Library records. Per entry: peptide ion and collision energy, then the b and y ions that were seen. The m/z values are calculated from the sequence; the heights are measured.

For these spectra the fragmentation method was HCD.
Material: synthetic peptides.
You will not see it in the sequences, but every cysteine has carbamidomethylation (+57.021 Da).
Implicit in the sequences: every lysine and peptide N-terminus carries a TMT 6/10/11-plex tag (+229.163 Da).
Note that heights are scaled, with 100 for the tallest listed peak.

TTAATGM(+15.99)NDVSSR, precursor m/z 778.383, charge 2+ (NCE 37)
175.119	26	y1
262.151	8	y2
331.218	35	b1
349.183	10	y3
432.266	21	b2
448.251	100	y4
503.303	30	b3
563.278	5	y5
574.340	42	b4
675.387	27	b5
677.321	11	y6
732.409	16	b6
879.444	3	b7
881.378	3	y8
982.426	4	y9
993.487	1	b8
1053.463	4	y10
1108.514	10	b9
1124.500	4	y11
1207.583	3	b10
1225.548	5	y12
1294.615	2	b11

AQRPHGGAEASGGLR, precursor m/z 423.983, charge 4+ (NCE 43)
144.605	2	y2²⁺
173.116	1	y3²⁺
175.119	52	y1
273.831	15	b5³⁺
288.203	8	y2
292.838	12	b6³⁺
293.187	5	b3²⁺
301.207	15	b1
311.845	9	b7³⁺
341.714	3	b4²⁺
345.224	22	y3
402.246	70	y4
410.243	8	b5²⁺
429.266	8	b2
438.754	14	b6²⁺
467.264	41	b7²⁺
489.278	100	y5
502.783	24	b8²⁺
560.315	11	y6
567.304	19	b9²⁺
585.367	3	b3

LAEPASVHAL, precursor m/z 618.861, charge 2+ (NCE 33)
132.102	1	y1
203.139	2	y2
340.198	45	y3
343.254	5	b1
414.291	5	b2
439.266	3	y4
517.795	100	b8²⁺
526.298	2	y5
543.334	28	b3
553.314	53	b9²⁺
640.387	1	b4
694.388	5	y7
711.424	11	b5
798.456	41	b6
894.468	2	y9
897.524	83	b7

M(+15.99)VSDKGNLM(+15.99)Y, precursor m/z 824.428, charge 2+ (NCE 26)
329.117	9	y2
377.206	28	b1
442.201	4	y3
476.274	17	b2
518.299	16	b5²⁺
546.810	5	b6²⁺
603.831	34	b7²⁺
660.373	81	b8²⁺
678.333	65	b4
733.891	100	b9²⁺
970.523	52	y6
1035.591	2	b5
1085.550	6	y7
1172.582	16	y8
1206.655	5	b7
1271.650	15	y9
1319.739	5	b8

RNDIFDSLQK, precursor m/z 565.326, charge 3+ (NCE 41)
193.639	3	b1²⁺
250.661	5	b2²⁺
308.174	100	b3²⁺
364.716	7	b4²⁺
376.276	32	y1
386.271	3	b1
438.250	7	b5²⁺
495.764	49	b6²⁺
500.314	2	b2
504.334	31	y2
539.280	11	b7²⁺
595.822	2	b8²⁺
615.341	15	b3
617.418	8	y3
704.450	17	y4
728.425	4	b4
819.477	8	y5
875.494	2	b5
966.546	3	y6
990.521	12	b6
1077.553	4	b7
1079.630	2	y7

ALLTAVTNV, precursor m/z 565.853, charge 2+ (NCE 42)
118.086	3	y1
232.129	14	y2
301.207	34	b1
333.177	3	y3
414.291	68	b2
527.375	60	b3
628.423	100	b4
699.460	93	b5
798.529	14	b6
899.576	2	b7

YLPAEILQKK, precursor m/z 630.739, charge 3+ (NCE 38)
367.270	3	y2²⁺
376.276	32	y1
393.234	68	b1
431.300	11	y3²⁺
487.842	16	y4²⁺
506.318	61	b2
544.384	18	y5²⁺
603.370	8	b3
608.905	8	y6²⁺
644.424	5	y7²⁺
674.407	8	b4
692.950	100	y8²⁺
733.534	11	y2
749.492	26	y9²⁺
757.971	8	b9²⁺
803.450	24	b5
861.592	11	y3
916.534	8	b6
974.676	8	y4
1029.618	3	b7
1087.760	3	y5
1384.893	5	y8

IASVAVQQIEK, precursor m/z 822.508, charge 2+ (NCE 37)
343.254	71	b1
376.276	66	y1
414.291	53	b2
501.323	86	b3
505.318	51	y2
600.392	63	b4
618.402	34	y3
671.429	100	b5
746.461	26	y4
770.497	48	b6
874.520	32	y5
898.556	29	b7
973.588	21	y6
1026.615	22	b8
1044.625	29	y7
1139.699	7	b9
1143.693	8	y8
1230.725	12	y9
1268.741	7	b10
1301.763	19	y10

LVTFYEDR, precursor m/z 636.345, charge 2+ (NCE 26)
175.119	100	y1
290.146	97	y2
343.254	37	b1
419.188	2	y3
442.323	25	b2
543.370	17	b3
582.252	3	y4
690.439	26	b4
729.320	6	y5
830.368	21	y6
853.502	22	b5
929.436	34	y7
982.545	76	b6
1097.572	77	b7

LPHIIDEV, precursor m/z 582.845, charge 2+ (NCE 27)
247.129	4	y2
343.254	8	b1
345.729	67	b4²⁺
362.156	5	y3
402.271	37	b5²⁺
440.307	1	b2
459.784	76	b6²⁺
475.240	6	y4
524.305	100	b7²⁺
577.366	33	b3
588.324	3	y5
690.450	23	b4
803.534	7	b5
822.436	2	y7
918.561	3	b6

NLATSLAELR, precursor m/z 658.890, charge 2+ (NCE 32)
175.119	42	y1
288.203	100	y2
344.213	33	b1
417.246	2	y3
457.297	24	b2
488.283	4	y4
528.334	20	b3
601.367	4	y5
629.382	15	b4
688.399	8	y6
716.414	22	b5
789.446	16	y7
829.498	20	b6
860.484	29	y8
900.535	29	b7
973.568	21	y9
1029.578	70	b8
1142.662	12	b9

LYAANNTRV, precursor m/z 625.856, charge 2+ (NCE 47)
274.187	13	y2
343.254	100	b1
375.235	11	y3
489.278	10	y4
506.318	84	b2
577.355	91	b3
603.321	5	y5
648.392	46	b4
674.358	5	y6
745.395	9	y7
762.435	34	b5
876.478	9	b6
908.458	14	y8

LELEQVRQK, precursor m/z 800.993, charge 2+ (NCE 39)
343.254	66	b1
376.276	47	y1
472.297	100	b2
504.334	38	y2
508.806	5	y6²⁺
549.329	19	b7²⁺
565.348	22	y7²⁺
585.381	32	b3
613.359	5	b8²⁺
629.869	3	y8²⁺
660.435	11	y3
714.424	51	b4
759.504	13	y4
842.482	42	b5
887.562	30	y5
941.551	21	b6
1016.605	19	y6
1097.652	10	b7
1129.689	28	y7
1225.710	4	b8
1258.732	28	y8

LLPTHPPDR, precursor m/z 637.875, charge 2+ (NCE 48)
175.119	64	y1
290.146	4	y2
343.254	100	b1
387.199	10	y3
456.338	57	b2
484.251	39	y4
493.305	1	b7²⁺
553.391	6	b3
621.310	5	y5
654.439	14	b4
819.411	8	y7
932.495	2	y8